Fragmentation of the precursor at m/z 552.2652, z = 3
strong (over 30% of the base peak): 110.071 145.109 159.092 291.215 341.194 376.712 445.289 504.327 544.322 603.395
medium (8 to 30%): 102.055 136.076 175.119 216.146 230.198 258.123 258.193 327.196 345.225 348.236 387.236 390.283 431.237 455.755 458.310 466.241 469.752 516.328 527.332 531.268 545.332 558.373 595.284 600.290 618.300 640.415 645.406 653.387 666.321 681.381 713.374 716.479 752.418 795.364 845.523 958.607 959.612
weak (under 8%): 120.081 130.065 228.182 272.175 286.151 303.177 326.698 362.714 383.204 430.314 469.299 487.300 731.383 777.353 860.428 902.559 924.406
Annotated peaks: 175.119 (y1); 303.177 (y2); 466.241 (y3); 595.284 (y4); 666.321 (y5); 795.364 (y6); 924.406 (y7); 216.146 (b1); 531.268 (b3); 618.300 (b4); 731.383 (b5); 860.428 (b6); 286.151 (y2-NH3); 777.353 (y6-H2O); 600.290 (b4-H2O); 713.374 (b5-H2O); 102.055 (imm. E); 136.076 (imm. Y); 159.092 (imm. W); 145.109 (cleaved tag)
Best match: (itraq4)-AWESLEEAEYQR (prob. 99%)
PTMs: an iTRAQ 4-plex tag on the N-terminus | Theoretical neutral mass: 1653.7757 Da | Intensity explained: 26% | Bonds covered: 10 of 11 | Protein: Spectrin beta chain, erythrocytic (Sptb, P15508) | Order taken from the database: W2-E3

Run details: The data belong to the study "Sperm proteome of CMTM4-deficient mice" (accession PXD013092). The sample was prepared from Mus musculus. Recorded for this sample: material: sperm; itraq mix: Cmtm4 knockout and wild type. The sample was digested using trypsin. MS/MS acquired on Q Exactive.